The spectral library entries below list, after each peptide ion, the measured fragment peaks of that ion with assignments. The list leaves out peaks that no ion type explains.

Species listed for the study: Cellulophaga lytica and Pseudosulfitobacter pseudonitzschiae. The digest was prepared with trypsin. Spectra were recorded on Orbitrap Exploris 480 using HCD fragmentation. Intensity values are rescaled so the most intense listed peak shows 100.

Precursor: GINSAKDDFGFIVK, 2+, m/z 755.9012
120.081 59 F immonium
129.102 100 y1-H2O
130.087 17 y1-NH3
143.118 36 a2
147.113 58 y1
171.113 21 b2
246.182 30 y2
554.299 14 b6-NH3
670.845 23 y12²⁺
710.436 25 y6
747.379 19 precursor-NH3²⁺
940.490 28 y8
1005.471 24 b10
1068.568 26 y9
1139.614 18 y10
1152.515 31 b11
1265.619 17 b12
1266.632 19 b12 iso1
ID confidence: 0.99

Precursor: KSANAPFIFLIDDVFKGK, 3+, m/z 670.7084
120.081 100 F immonium
129.102 33 y1-H2O
204.134 15 y2
233.165 13 internal-FI-CO
245.130 12 internal-PF
261.161 8 internal-FI
276.172 12 internal-FK
285.156 6 b6²⁺
330.130 10 internal-DDV
332.229 21 y3
415.229 6 b8²⁺
455.227 6 b5-NH3
461.257 11 y8²⁺
472.254 26 b5
477.196 6 internal-DDVF
479.297 22 y4
488.767 6 b9²⁺
489.271 7 internal-FLID
517.798 9 y9²⁺
578.365 11 y5
591.335 9 y10²⁺
618.364 8 internal-PFIFL
688.378 14 a7
693.394 19 y6
699.346 8 b7-NH3
716.373 75 b7
769.940 6 y13²⁺
808.419 69 y7
812.436 8 b8-NH3
829.458 78 b8
921.505 70 y8
959.501 5 b9-NH3
976.525 54 b9
1034.591 28 y9
1089.617 23 b10
1181.654 29 y10
ID confidence: 0.99

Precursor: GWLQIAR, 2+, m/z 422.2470
159.092 3 W immonium
175.119 9 y1
214.155 1 internal-LQ-CO
216.113 37 a2
226.098 1 b2-H2O
229.130 2 y2-NH3
242.150 8 internal-LQ
244.108 51 b2
246.156 6 y2
292.182 1 y5-NH3²⁺
300.696 2 y5²⁺
342.214 2 y3-NH3
355.234 1 internal-LQI
357.191 3 b3
359.240 21 y3
385.223 3 y6-NH3²⁺
469.289 4 y4-H2O
470.273 8 y4-NH3
487.299 54 y4
583.355 4 y5-NH3
600.383 100 y5
ID confidence: 0.99